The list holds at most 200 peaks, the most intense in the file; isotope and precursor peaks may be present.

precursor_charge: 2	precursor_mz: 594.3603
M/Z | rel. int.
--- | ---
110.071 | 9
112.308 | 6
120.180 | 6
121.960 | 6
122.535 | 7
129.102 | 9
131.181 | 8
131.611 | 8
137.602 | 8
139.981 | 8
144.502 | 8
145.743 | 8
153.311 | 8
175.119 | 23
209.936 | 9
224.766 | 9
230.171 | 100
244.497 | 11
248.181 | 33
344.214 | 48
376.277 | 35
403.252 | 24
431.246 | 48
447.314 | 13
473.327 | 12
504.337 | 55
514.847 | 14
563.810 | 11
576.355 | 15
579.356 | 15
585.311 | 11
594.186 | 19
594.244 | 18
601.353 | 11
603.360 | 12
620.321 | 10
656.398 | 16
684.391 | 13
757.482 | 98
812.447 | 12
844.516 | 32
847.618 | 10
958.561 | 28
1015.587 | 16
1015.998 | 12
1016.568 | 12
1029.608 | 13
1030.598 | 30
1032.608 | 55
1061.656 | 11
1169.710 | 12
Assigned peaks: y1 +K(+229.16) 376.28, y2 +A 447.31, y3 +G 504.34, y6 +PGV 757.48, y7 +S 844.52, b1 +(+229.16)-N 344.21, b2 +S 431.25, b5 +PGV 684.39, b7 +GA 812.45, a2 403.25, a5 656.40, tag ion 230.17
Putative peptide: (+229.16)-NSPGVGAK(+229.16)
Conf.: 0.99
Mods: a TMT 6/10/11-plex tag on the N-terminus and a TMT 6/10/11-plex tag on K8; Intensity explained: 48%; Order not shown by the fragments: P3-V5

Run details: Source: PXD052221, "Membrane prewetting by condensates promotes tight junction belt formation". The sample originates from Canis lupus familiaris. Conditions of this sample: strain: MDCK-II. Proteins were digested with trypsin. Analysis was carried out on Orbitrap Fusion Lumos.